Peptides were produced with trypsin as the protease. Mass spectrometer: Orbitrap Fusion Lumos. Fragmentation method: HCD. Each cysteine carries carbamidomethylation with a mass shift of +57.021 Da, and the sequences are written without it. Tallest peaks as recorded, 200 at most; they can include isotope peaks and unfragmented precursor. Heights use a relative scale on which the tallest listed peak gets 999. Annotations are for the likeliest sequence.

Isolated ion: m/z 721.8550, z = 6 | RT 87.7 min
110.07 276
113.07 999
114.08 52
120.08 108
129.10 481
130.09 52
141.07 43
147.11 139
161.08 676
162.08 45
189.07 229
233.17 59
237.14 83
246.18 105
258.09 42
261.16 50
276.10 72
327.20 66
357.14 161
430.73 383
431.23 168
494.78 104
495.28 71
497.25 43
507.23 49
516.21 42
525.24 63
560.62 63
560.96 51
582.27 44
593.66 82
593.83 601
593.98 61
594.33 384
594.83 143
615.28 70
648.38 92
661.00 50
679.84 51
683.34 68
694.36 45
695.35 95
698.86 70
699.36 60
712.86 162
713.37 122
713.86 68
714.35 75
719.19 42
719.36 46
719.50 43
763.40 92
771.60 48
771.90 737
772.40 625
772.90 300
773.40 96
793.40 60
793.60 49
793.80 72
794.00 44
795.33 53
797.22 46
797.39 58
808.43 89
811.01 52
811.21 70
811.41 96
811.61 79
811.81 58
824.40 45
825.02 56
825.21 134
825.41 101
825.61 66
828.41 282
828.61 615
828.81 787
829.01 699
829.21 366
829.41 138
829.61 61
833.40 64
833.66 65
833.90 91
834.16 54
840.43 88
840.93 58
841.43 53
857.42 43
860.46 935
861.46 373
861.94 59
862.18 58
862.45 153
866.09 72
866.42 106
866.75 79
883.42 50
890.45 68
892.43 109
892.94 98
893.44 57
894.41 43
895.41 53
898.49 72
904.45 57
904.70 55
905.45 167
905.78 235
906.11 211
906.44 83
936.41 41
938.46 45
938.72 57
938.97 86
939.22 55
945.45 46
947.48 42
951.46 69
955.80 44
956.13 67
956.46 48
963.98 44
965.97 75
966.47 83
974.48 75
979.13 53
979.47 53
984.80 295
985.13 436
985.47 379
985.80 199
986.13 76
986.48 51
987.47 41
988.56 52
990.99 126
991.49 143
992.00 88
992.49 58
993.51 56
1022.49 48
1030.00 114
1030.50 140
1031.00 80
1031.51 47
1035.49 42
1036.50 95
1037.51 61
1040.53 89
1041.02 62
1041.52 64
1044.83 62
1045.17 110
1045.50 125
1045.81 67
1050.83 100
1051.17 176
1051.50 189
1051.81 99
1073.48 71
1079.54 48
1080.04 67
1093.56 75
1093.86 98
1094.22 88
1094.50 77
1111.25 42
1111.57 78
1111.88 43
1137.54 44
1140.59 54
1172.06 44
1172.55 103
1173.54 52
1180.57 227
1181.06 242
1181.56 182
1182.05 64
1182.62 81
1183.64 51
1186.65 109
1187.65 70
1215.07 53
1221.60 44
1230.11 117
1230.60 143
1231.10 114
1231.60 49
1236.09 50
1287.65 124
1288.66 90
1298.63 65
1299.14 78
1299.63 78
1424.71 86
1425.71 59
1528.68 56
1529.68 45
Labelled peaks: y1 147.11, y2 246.18, y6 648.38, y7 763.40, y8 860.46, y8^2 430.73, y9 988.56, y9^2 494.78, y11 1186.65, y11^2 593.83, y15^2 771.90, y16^2 840.43, y16^3 560.62, y18^2 947.48, y19^2 990.99, y19^3 661.00, y20^2 1040.53, y25^3 905.45, b2 189.07, b3 276.10, b9 883.42, y1-18 129.10, y1-17 130.09, y18-18^2 938.46, y18-17^2 938.97, b3-18 258.09, b11-17 1036.50, a2 161.08, internal PTK 327.20, internal PGSD 357.14, internal TMVV 431.23, internal PDATM 516.21, internal PDATMV 615.28, immonium H 110.07, immonium F 120.08, a2 iso1 162.08, y9^2 iso1 495.28, y16^3 iso1 560.96, y11^2 iso1 594.33, y11^2 iso2 594.83, y15^2 iso1 772.40, y15^2 iso2 772.90, y15^2 iso3 773.40, y16^2 iso1 840.93, y16^2 iso2 841.43, y8 iso1 861.46, y25^3 iso1 905.78, y25^3 iso2 906.11, y25^3 iso3 906.44, y19^2 iso1 991.49, y19^2 iso2 992.00, y19^2 iso3 992.49, b11-17 iso1 1037.51, y20^2 iso1 1041.02, y20^2 iso2 1041.52, y11 iso1 1187.65
Putative peptide: GMSAQTHGLLGQFFHPFDFQVSDVHPGSDPTKPDATMVVK
Confidence: good
PTMs: none
Formula: C194H289N51O58S2
Explained intensity: 40%
Backbone bonds with an ion: 16 of 39
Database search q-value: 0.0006
Precursor neutral mass: 4325.086 Da